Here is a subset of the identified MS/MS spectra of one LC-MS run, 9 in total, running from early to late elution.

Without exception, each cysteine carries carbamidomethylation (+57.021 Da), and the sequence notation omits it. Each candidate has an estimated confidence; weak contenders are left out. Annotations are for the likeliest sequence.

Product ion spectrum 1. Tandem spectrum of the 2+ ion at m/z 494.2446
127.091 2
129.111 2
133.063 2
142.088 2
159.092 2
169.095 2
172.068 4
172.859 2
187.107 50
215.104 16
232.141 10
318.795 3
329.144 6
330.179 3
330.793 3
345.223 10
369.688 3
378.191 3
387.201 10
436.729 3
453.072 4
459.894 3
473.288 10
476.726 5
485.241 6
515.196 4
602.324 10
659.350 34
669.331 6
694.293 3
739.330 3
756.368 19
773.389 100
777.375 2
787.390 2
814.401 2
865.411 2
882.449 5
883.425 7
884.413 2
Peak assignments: 773.389 [y(7)] | 187.107 [a(2)] | 659.350 [y(6)] | 756.368 [y(7)-NH3] | 215.104 [b(2)] | 473.288 [y(4)] | 345.223 [y(3)] | 387.201 [y(7)²⁺] | 232.141 [y(2)] | 602.324 [y(5)] | 329.144 [b(3)] | 485.241 [precursor-H2O²⁺] | 330.179 [y(6)²⁺] | 378.191 [y(7)-H2O²⁺] | 436.729 [y(8)²⁺] | 739.330 [b(7)-NH3]
Putative IDs:
1. DVNGEQLGR, confident
Calculated mass: 986.4781 Da
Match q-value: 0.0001
Residues the ladder does not order: G8-R9

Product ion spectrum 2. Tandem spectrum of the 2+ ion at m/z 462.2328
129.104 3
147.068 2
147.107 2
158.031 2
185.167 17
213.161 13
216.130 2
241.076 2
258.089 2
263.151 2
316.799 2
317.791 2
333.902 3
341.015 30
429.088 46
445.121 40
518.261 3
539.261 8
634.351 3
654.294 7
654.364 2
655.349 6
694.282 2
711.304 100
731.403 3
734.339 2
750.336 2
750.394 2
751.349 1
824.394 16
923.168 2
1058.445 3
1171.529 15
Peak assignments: 711.304 [y(6)] | 185.167 [a(2)] | 824.394 [y(7)] | 213.161 [b(2)] | 539.261 [y(4)] | 654.294 [y(5)] | 694.282 [y(6)-NH3]
Putative IDs:
1. VLGDSYNR, confident
Calculated mass: 922.4508 Da
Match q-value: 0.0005
Residues the ladder does not order: S5-R8

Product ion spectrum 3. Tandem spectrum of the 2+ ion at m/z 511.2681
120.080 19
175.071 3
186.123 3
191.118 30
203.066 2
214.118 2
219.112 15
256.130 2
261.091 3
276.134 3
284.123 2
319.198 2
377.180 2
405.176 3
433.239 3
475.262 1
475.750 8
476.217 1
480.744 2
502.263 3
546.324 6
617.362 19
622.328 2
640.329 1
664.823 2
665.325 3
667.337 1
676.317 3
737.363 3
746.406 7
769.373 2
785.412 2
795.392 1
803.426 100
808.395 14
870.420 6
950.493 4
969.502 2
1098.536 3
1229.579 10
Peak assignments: 803.426 [y(8)] | 191.118 [a(2)] | 120.080 [immonium F] | 617.362 [y(6)] | 219.112 [b(2)] | 475.750 [y(9)²⁺] | 746.406 [y(7)] | 546.324 [y(5)] | 950.493 [y(9)] | 502.263 [precursor-H2O²⁺] | 276.134 [b(3)] | 405.176 [b(4)] | 433.239 [y(4)] | 785.412 [y(8)-H2O] | 377.180 [a(4)] | 319.198 [y(3)] | 476.217 [b(5)]
Putative IDs:
1. AFGEALNATK, confident
Calculated mass: 1020.5240 Da
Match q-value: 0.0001
Residues the ladder does not order: A8-K10

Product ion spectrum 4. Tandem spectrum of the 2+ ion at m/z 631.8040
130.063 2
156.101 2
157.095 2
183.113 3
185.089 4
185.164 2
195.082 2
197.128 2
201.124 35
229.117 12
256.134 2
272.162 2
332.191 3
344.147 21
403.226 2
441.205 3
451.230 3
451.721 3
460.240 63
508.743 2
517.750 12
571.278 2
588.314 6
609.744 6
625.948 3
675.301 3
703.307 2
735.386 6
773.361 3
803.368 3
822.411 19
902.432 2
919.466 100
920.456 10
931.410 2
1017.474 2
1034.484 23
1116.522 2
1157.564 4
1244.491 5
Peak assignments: 919.466 [y(9)] | 460.240 [y(9)²⁺] | 201.124 [a(2)] | 1034.484 [y(10)] | 344.147 [b(3)] | 822.411 [y(8)] | 517.750 [y(10)²⁺] | 229.117 [b(2)] | 735.386 [y(7)] | 588.314 [y(6)] | 451.721 [y(9)-NH3²⁺] | 332.191 [y(3)] | 451.230 [y(9)-H2O²⁺] | 675.301 [b(6)] | 803.368 [b(7)] | 441.205 [b(4)] | 403.226 [y(4)] | 508.743 [y(10)-H2O²⁺] | 571.278 [y(6)-NH3] | 902.432 [y(9)-NH3] | 1017.474 [y(10)-NH3] | 931.410 [b(9)]
Putative IDs:
1. DLDPSFQGAGQK, confident
Calculated mass: 1261.5939 Da
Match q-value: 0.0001
Residues the ladder does not order: D1-L2, G10-K12

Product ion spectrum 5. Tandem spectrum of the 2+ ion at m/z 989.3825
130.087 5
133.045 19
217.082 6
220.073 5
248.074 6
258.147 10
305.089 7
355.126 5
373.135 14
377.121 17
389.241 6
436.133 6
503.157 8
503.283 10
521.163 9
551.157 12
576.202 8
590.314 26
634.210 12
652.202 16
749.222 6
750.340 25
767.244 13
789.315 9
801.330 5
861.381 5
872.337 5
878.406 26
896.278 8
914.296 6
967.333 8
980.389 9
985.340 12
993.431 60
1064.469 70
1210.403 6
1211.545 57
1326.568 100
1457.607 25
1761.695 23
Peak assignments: 1326.568 [y(11)] | 1064.469 [y(9)] | 993.431 [y(8)] | 1211.545 [y(10)] | 878.406 [y(7)] | 590.314 [y(5)] | 750.340 [y(6)] | 1457.607 [y(12)] | 1761.695 [y(15)] | 652.202 [b(6)] | 767.244 [b(7)] | 985.340 [b(9)] | 258.147 [y(2)-H2O] | 503.283 [y(4)] | 980.389 [precursor-H2O²⁺] | 521.163 [b(5)] | 967.333 [b(9)-H2O] | 503.157 [b(5)-H2O] | 896.278 [b(8)-H2O] | 305.089 [internal-CSG] | 217.082 [b(2)] | 389.241 [y(3)] | 436.133 [internal-CSGM] | 749.222 [b(7)-H2O] | 914.296 [b(8)] | 1210.403 [b(11)-H2O] | 872.337 [y(15)-H2O²⁺] | 130.087 [y(1)-NH3] | 801.330 [y(14)²⁺] | 861.381 [y(7)-NH3]
Putative IDs:
1. SECSGMDFADQCSNLEK, confident
Calculated mass: 1976.7550 Da
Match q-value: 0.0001
Residues the ladder does not order: S1-E2, S4-G5, L15-K17

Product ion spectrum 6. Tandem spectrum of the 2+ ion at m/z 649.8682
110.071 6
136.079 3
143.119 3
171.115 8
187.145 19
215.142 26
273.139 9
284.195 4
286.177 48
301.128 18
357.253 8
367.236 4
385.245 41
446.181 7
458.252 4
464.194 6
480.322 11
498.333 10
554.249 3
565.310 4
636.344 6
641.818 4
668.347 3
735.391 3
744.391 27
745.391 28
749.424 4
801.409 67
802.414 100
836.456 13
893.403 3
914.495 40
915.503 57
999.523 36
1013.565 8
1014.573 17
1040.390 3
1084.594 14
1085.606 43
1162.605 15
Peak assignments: 801.409 [y(8)] | 286.177 [b(3)] | 385.245 [b(4)] | 914.495 [y(9)] | 744.391 [y(7)] | 215.142 [b(2)] | 187.145 [a(2)] | 1084.594 [y(11)] | 480.322 [b(5)-H2O] | 498.333 [b(5)] | 171.115 [internal-AV] | 357.253 [a(4)] | 1013.565 [y(10)] | 284.195 [internal-LAV] | 367.236 [b(4)-H2O] | 749.424 [b(8)-NH3] | 143.119 [internal-AV-CO]
Putative IDs:
1. TLAVIGPNADVTK, probable
Calculated mass: 1297.7242 Da
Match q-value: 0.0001
Residues the ladder does not order: T1-L2, P7-K13
Looks chimeric with: HYYSIAINYR, 2+, precursor 650.33. Ions: 301.128 [b(2)] | 464.194 [b(3)] | 565.310 [y(4)] | 636.344 [y(5)] | 999.523 [y(8)]

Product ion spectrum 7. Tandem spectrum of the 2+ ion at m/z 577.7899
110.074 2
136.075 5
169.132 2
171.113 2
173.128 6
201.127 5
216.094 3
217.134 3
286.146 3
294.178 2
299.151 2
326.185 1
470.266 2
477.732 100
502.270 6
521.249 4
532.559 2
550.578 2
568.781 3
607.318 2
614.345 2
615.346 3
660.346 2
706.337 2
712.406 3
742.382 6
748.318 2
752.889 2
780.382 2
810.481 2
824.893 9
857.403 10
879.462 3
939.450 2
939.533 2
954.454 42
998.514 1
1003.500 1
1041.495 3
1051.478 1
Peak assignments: 477.732 [y(8)²⁺] | 954.454 [y(8)] | 857.403 [y(7)] | 173.128 [a(2)] | 742.382 [y(6)] | 201.127 [b(2)] | 521.249 [y(9)²⁺] | 1041.495 [y(9)] | 568.781 [precursor-H2O²⁺] | 294.178 [y(2)]
Putative IDs:
1. LSPDETFAFK, confident
Calculated mass: 1153.5655 Da
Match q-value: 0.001
Residues the ladder does not order: E5-A8, F9-K10

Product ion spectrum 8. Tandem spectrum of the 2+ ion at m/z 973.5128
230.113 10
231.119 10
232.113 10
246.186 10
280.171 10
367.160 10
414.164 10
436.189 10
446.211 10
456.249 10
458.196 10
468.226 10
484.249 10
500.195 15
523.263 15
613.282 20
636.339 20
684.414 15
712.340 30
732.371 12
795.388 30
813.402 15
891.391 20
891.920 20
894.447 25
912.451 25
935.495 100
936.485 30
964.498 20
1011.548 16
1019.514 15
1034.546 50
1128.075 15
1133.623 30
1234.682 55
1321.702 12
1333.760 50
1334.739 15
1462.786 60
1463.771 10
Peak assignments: 935.495 [y(8)] | 1462.786 [y(13)] | 1234.682 [y(11)] | 1034.546 [y(9)] | 1333.760 [y(12)] | 795.388 [b(8)-H2O] | 712.340 [b(7)] | 1133.623 [y(10)] | 894.447 [b(9)-H2O] | 912.451 [b(9)] | 613.282 [b(6)] | 636.339 [y(5)] | 964.498 [precursor-H2O²⁺] | 1011.548 [b(10)] | 813.402 [b(8)] | 523.263 [y(4)] | 484.249 [b(5)]
Putative IDs:
1. SPEGLEVTVVPTTLSFNR, probable
Calculated mass: 1945.0157 Da
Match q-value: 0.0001
Residues the ladder does not order: S1-L5, P11-T13, S15-R18

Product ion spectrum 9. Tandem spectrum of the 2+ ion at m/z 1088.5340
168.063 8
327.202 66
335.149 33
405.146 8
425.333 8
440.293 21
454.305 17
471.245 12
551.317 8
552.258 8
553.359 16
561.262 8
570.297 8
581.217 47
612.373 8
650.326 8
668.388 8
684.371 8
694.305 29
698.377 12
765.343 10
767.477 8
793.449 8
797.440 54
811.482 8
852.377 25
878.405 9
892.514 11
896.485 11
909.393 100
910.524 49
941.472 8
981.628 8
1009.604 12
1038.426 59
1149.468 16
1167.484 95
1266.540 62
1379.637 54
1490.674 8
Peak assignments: 909.393 [y(8)] | 1167.484 [y(10)] | 327.202 [b(3)] | 1266.540 [y(11)] | 1038.426 [y(9)] | 1379.637 [y(12)] | 797.440 [b(7)] | 910.524 [b(8)] | 581.217 [y(4)] | 335.149 [y(2)] | 694.305 [y(5)] | 852.377 [y(7)] | 440.293 [b(4)] | 454.305 [internal-VQIL] | 1149.468 [y(10)-H2O] | 471.245 [internal-ILDE] | 1009.604 [b(9)] | 892.514 [b(8)-H2O] | 765.343 [y(6)] | 668.388 [b(6)] | 1490.674 [y(13)-H2O]
Putative IDs:
1. VVQILDELVEEGSAIMDCR, confident
Calculated mass: 2175.0552 Da
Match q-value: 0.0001
Residues the ladder does not order: V1-Q3, L5-D6, M16-D17, C18-R19

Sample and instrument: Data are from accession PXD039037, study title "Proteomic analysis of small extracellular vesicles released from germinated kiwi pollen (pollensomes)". The sample was sourced from Actinidia chinensis. The sample: material: extracellular vesicles from pollen; treatment: germinated pollen; medium: germination medium (10% sucrose, boric acid, calcium nitrate). Protein digestion was performed with trypsin. Recorded on TripleTOF 6600.